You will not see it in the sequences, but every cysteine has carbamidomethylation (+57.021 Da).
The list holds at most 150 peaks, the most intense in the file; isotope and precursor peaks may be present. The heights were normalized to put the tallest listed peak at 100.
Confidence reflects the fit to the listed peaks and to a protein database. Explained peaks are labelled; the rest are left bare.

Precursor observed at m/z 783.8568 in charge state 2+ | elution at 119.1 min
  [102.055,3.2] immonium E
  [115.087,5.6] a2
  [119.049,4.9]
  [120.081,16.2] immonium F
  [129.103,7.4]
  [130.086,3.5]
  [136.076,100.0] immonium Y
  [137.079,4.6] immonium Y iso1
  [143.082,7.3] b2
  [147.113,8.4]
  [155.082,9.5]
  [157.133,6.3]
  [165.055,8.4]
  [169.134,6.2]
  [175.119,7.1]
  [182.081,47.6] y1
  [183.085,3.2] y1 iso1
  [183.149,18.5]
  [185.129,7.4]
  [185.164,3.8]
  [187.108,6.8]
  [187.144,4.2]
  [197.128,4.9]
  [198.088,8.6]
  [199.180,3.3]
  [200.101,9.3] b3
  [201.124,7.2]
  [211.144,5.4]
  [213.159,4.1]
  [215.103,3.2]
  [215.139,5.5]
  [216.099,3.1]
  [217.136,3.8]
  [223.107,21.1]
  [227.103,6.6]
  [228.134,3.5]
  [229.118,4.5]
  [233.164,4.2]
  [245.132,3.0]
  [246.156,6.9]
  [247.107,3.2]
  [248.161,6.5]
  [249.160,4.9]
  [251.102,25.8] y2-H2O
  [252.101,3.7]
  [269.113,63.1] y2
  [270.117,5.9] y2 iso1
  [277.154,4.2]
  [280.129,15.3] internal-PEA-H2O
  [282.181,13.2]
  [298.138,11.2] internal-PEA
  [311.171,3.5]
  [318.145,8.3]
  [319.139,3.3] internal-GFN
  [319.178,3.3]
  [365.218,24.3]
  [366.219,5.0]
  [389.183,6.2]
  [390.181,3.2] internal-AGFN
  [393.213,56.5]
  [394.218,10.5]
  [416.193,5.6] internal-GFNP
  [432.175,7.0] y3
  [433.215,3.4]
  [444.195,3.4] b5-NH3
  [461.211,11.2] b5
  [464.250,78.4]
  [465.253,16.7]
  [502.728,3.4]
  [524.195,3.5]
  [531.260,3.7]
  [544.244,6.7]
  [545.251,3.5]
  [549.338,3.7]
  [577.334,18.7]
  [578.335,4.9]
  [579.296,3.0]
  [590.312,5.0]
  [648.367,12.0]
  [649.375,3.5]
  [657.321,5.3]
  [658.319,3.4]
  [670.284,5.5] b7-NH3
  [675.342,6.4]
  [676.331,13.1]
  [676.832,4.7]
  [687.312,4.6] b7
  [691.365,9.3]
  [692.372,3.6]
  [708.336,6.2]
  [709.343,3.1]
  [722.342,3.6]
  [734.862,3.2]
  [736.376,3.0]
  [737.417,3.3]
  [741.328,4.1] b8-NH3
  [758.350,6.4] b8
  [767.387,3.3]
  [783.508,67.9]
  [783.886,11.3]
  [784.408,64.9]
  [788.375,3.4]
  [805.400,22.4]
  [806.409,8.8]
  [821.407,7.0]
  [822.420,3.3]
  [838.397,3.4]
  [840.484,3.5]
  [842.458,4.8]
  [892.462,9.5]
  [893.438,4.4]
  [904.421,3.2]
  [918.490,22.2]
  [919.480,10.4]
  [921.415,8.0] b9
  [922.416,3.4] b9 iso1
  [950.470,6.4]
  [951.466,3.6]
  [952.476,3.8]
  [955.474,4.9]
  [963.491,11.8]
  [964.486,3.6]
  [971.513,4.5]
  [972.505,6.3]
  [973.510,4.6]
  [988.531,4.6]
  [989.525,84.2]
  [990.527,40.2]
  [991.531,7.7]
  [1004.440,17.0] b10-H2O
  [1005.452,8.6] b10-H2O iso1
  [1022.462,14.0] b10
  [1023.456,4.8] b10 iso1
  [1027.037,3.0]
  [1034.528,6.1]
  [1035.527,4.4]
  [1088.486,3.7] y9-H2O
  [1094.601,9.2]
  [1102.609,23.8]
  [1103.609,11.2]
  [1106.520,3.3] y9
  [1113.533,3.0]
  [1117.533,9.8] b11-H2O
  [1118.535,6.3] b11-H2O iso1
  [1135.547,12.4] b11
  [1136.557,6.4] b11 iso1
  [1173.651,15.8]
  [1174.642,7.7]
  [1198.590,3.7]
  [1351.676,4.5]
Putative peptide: AAGFNPEAYTLYSY
Estimated probability: 99%
PTMs: none
Error: -3.0 ppm
Explained intensity: 29%
Bonds covered: 10 of 13
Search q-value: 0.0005
Observed mass: 1565.699 Da
Residues the ladder does not order: F4-N5, P6-E7

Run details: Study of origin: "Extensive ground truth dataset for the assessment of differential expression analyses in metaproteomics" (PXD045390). Digest: trypsin. Instrument = Orbitrap Exploris 480; fragmentation = HCD.